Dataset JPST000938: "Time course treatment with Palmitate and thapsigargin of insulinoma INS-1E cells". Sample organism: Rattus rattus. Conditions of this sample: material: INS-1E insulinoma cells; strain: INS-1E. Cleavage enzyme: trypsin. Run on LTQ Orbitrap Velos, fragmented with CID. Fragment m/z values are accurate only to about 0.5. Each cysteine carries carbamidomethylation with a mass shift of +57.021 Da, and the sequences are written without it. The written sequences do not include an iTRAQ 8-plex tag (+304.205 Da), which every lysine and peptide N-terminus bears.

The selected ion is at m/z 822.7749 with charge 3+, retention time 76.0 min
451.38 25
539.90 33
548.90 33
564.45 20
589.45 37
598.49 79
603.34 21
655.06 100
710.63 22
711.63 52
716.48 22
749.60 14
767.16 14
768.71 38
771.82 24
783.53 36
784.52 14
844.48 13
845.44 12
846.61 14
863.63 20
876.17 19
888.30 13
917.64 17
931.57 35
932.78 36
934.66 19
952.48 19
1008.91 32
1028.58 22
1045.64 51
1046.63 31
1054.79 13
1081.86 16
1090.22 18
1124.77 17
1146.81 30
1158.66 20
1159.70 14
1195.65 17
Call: RFEEETVLLNSQLEDAIR
Probability correct: 99%
Calculated monoisotopic mass: 2465.3069 Da
Error: -1.6 ppm
Matched intensity: 61%
Bonds covered: 11 of 17
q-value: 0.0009
Source protein: BICD cargo adaptor 1 (Bicd1, A0A8I5ZKI9)
Order not fixed by the main ion series: R1-T6, E14-D15
Labelled peaks:
b8^2 655.06
b7^2 598.49
b9^2 711.63
y9 1045.64
b10^2 768.71
b13^2 932.78
y8 931.57
b6^2 548.90
y9 M+1 1046.63
b17^2 1146.81
y9-NH3 1028.58
y6 716.48
y5 603.34
y10 1158.66
b12^2 876.17
b16^2 1090.22
b7 1195.65
y10 M+1 1159.70
b15^2 1054.79
y7 844.48